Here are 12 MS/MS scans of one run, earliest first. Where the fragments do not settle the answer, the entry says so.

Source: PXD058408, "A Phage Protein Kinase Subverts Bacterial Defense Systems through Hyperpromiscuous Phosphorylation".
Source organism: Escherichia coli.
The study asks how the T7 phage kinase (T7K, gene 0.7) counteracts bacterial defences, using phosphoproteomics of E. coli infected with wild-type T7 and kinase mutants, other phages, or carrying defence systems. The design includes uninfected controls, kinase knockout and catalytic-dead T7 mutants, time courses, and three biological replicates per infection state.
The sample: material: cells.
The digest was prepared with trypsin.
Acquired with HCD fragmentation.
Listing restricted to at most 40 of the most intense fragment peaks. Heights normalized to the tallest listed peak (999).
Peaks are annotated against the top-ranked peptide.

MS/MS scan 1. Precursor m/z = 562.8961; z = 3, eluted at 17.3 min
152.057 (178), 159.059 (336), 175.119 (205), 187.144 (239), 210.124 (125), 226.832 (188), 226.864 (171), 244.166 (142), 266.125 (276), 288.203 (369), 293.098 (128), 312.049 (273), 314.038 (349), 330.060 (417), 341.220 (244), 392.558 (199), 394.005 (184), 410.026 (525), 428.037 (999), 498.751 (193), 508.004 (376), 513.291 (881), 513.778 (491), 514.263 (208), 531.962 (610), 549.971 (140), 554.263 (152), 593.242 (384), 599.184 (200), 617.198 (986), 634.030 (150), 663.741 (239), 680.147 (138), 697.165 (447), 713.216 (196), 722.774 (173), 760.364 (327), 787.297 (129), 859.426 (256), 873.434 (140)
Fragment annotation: nothing assigned
Matches: no reliable match
Precursor neutral mass: 1685.666 Da

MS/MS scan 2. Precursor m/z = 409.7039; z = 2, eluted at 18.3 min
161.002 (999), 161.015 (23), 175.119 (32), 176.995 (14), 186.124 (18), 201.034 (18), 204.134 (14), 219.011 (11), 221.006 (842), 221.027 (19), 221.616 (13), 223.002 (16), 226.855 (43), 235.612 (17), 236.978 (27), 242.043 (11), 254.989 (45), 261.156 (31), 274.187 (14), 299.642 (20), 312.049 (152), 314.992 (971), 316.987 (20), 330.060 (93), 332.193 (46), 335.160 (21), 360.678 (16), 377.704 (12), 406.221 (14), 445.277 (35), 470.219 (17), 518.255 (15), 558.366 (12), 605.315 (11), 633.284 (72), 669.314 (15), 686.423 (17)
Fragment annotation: y1 175.119 | y2 274.187 | y4 518.255 | y5 633.284 | b2 186.124
Matches:
  GKDDEVR: 0.50
Precursor neutral mass: 817.393 Da

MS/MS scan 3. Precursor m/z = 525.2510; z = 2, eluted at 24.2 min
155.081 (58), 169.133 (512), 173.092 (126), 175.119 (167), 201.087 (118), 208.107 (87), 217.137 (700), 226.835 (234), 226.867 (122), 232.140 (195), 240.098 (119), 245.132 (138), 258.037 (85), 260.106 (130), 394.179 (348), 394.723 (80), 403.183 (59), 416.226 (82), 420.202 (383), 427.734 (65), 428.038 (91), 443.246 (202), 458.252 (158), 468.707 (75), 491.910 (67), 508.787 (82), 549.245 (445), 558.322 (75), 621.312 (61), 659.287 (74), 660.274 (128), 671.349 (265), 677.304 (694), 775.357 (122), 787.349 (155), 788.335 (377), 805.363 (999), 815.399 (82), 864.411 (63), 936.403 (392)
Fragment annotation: y1 175.119 | y2 232.140 | y4 420.202 | y5 549.245 | y6 677.304 | y7 805.363 | y7++ 403.183 | y8 936.403 | y8++ 468.707 | b2 245.132 | y6-H2O 659.287 | y6-NH3 660.274 | y7-H2O 787.349 | y7-NH3 788.335 | y7-H2O++ 394.179 | a2 217.137 | internal MQ 260.106
Matches:
  IMQQEGMGR: 0.99
Elemental formula: C41H72N14O14S2 | Monoisotopic mass: 1048.4794 Da | Explained intensity: 65% | Protein match: Formate dehydrogenase-O major subunit (fdoG, P32176) | Precursor neutral mass: 1048.487 Da

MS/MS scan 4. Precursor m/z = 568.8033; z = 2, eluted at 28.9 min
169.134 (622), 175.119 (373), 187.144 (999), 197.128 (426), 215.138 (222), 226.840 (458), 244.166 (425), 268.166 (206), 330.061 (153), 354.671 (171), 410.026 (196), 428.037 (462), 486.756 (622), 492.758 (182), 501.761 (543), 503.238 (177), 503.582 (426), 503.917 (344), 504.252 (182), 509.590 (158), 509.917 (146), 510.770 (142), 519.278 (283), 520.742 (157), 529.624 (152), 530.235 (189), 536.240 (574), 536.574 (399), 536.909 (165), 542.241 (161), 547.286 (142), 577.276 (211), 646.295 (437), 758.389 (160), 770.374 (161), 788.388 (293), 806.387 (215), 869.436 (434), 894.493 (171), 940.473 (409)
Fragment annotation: y8 869.436 | y9 940.473 | b2 197.128 | b3 268.166 | a2 169.134
Matches:
  PVAPDANEPVK: 0.35
Precursor neutral mass: 1135.592 Da

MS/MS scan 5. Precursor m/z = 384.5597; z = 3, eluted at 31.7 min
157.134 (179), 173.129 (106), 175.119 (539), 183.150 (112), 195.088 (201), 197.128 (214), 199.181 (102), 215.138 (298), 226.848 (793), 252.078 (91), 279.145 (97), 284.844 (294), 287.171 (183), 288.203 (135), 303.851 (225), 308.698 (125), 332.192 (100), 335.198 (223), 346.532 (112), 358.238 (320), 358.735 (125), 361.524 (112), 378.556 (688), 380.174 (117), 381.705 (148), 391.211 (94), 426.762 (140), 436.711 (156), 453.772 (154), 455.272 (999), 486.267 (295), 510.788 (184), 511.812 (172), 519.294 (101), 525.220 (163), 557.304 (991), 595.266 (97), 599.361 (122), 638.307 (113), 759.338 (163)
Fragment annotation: nothing assigned
Matches: unknown
Precursor neutral mass: 1150.657 Da

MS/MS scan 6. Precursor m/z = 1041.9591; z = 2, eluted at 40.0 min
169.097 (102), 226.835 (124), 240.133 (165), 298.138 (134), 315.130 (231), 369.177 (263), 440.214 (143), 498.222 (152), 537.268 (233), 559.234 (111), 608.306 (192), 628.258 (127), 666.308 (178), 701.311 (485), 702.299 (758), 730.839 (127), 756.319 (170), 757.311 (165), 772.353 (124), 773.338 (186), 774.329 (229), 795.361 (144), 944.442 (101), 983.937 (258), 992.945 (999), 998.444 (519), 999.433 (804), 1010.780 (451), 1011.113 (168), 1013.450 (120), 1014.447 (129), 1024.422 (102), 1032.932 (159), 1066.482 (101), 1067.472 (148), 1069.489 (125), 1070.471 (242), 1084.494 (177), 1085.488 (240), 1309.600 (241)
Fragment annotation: y7 702.299 | y8 773.338 | y10 999.433 | y11 1070.471 | y14 1309.600 | b5 559.234 | b7 774.329 | b10 1013.450 | b11 1084.494 | b6-H2O 628.258 | b7-H2O 756.319 | b7-NH3 757.311 | b11-H2O 1066.482 | b11-NH3 1067.472 | internal AAPE 369.177 | internal PAAEQ[Deamidated] 498.222 | internal PAAAPE 537.268 | b10 M+1 1014.447
Matches:
  EATEQSQPAAAPEAPAAEQ[Deamidated]GE: 0.55
Precursor neutral mass: 2081.904 Da

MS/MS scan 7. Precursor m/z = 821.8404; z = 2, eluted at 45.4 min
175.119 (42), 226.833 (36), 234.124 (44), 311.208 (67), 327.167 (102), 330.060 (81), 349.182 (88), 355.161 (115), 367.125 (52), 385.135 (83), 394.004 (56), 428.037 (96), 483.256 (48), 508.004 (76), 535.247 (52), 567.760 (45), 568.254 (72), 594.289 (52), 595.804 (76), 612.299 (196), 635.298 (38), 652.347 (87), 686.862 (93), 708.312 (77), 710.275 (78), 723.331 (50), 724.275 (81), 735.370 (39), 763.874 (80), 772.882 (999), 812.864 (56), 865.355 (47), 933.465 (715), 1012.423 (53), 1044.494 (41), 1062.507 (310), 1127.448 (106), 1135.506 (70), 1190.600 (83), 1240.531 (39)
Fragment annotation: y6 635.298 | y8 865.355 | y9 1012.423 | y10 1127.448 | y11 1240.531 | b4-H2O 385.135
Matches:
  EDGTIDFDDGSKTEN: 0.90
Elemental formula: C66H99N17O32 | Monoisotopic mass: 1641.6642 Da | Explained intensity: 8% | Protein match: Phosphoenolpyruvate carboxykinase (ATP) (pckA, Q8X733) | Precursor neutral mass: 1641.666 Da

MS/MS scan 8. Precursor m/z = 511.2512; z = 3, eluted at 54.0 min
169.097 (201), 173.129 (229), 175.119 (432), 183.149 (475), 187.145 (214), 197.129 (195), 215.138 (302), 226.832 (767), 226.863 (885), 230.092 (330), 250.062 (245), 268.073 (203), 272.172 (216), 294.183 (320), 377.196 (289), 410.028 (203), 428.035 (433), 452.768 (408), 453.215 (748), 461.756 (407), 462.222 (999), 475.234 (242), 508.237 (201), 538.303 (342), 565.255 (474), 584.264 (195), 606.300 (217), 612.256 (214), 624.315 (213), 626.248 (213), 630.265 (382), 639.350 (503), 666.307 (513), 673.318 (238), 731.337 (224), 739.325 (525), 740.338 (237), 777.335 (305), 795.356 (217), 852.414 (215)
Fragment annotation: y1 175.119 | y3 377.196 | y4 508.237 | y5 565.255 | y6 666.307 | y7 795.356 | b6 624.315 | y7-H2O 777.335 | b6-H2O 606.300 | b9-H2O++ 475.234
Matches:
  GQHTVTLETGMMAR: 0.99
Elemental formula: C62H106N20O21S2 | Monoisotopic mass: 1530.7283 Da | Explained intensity: 22% | Protein match: Polyribonucleotide nucleotidyltransferase (pnp, Q8X9M3) | Precursor neutral mass: 1530.732 Da

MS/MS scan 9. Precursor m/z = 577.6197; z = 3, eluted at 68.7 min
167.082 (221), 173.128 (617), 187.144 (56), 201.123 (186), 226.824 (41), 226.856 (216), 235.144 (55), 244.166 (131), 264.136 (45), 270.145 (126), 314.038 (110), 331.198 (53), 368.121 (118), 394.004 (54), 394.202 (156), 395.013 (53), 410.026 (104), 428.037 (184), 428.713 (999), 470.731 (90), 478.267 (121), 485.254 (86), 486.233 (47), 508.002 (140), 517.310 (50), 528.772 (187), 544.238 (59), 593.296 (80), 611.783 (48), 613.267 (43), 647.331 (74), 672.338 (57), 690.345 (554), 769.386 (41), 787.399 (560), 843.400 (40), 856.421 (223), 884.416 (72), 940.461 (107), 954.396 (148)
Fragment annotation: y7 843.400 | y8 940.461 | y8++ 470.731 | b6 690.345 | b6-H2O 672.338
Matches:
  QAIYVDTPGLHMEEK: 0.40
Precursor neutral mass: 1729.837 Da

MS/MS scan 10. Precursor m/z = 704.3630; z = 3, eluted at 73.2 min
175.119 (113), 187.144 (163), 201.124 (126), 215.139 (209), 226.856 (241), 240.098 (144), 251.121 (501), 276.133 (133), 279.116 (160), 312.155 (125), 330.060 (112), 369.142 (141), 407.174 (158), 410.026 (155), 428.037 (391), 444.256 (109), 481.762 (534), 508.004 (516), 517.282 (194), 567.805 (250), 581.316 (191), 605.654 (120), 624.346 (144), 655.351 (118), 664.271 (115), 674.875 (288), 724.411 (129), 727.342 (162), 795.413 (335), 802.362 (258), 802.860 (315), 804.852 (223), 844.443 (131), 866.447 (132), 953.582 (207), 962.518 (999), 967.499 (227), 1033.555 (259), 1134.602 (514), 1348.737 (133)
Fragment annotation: y4 444.256 | y5 581.316 | y9 962.518 | y9++ 481.762 | y10 1033.555 | y10++ 517.282 | y11 1134.602 | y11++ 567.805 | y12++ 624.346 | y13 1348.737 | y13++ 674.875 | y14++ 724.411 | b2 279.116 | b3 407.174 | b5 664.271 | y16-NH3++ 844.443 | a2 251.121 | internal TI-CO 187.144 | internal VT 201.124 | internal TI 215.139 | internal FQ 276.133
Matches:
  MFQQEVTITAPNGLHTRPA: 0.99
Elemental formula: C92H147N27O28S | Monoisotopic mass: 2110.0630 Da | Explained intensity: 57% | Protein match: Phosphocarrier protein HPr (ptsH, P0AA06) | Precursor neutral mass: 2110.067 Da

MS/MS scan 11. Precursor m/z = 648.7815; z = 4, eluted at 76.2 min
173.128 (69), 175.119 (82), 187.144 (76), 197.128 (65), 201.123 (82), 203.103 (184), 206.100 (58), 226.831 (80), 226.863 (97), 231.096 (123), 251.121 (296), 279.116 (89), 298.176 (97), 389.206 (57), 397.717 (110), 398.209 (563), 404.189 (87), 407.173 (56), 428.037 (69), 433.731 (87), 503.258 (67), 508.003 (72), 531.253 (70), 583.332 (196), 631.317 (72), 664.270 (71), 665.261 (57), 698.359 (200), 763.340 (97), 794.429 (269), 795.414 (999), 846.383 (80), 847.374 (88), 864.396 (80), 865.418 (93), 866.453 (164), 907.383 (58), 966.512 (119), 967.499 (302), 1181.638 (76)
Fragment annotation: y1 175.119 | y3 404.189 | y4 503.258 | y5 631.317 | b2 231.096 | b8 907.383 | a2 203.103
Matches:
  TEFDKDNGFTVLDAC[Glutathione]QVNDR: 0.35
Precursor neutral mass: 2591.097 Da

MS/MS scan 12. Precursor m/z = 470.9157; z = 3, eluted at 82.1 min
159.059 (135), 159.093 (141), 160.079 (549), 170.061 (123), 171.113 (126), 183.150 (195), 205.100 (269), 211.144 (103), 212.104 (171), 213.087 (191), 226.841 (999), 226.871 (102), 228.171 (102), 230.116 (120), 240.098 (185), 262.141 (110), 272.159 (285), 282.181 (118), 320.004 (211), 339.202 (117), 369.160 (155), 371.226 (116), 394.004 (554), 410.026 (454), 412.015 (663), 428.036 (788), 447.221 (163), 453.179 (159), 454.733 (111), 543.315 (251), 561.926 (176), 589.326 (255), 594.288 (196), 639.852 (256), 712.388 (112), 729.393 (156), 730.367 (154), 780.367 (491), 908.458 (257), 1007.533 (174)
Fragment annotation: y2 262.141 | y4 447.221 | y5 594.288 | y6 780.367 | y7 908.458 | y7++ 454.733 | y8 1007.533 | y10++ 589.326 | y11++ 639.852 | a2 205.100 | internal TGI 272.159 | internal TGIV 371.226 | W immonium 159.093
Matches:
  MTGIVKWFNADK at M+1: 0.95
Elemental formula: C65H100N16O17S | Monoisotopic mass: 1408.7173 Da | Explained intensity: 28% | Precursor neutral mass: 1409.725 Da (M+1 peak)